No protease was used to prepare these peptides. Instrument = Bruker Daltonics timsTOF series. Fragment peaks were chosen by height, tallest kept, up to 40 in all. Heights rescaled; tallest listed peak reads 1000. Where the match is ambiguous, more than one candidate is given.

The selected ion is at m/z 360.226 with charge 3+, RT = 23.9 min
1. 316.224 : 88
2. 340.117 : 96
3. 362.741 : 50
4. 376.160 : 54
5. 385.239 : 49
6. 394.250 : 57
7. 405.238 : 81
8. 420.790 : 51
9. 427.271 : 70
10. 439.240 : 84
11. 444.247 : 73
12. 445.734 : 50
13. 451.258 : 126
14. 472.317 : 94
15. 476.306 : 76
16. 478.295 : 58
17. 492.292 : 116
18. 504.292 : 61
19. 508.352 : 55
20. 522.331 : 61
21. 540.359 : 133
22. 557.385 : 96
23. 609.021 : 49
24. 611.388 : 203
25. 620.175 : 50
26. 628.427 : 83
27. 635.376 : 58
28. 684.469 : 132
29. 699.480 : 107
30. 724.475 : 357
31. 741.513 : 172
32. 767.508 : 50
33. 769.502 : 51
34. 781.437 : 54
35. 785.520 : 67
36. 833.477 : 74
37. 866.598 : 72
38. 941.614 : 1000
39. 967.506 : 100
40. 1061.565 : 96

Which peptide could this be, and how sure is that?
1) HTVLALIRR (0.90)

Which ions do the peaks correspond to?
557.385 y4 | 628.427 y5 +A | 741.513 y6 +L | 420.790 y7++ +V | 941.614 y8 +T | 451.258 b4 | 635.376 b6 +AL | 427.271 y3-NH3 | 540.359 y4-NH3 | 611.388 y5-NH3 | 724.475 y6-NH3 | 362.741 y6-NH3++ | 504.292 b5-H2O | 385.239 internal TVLA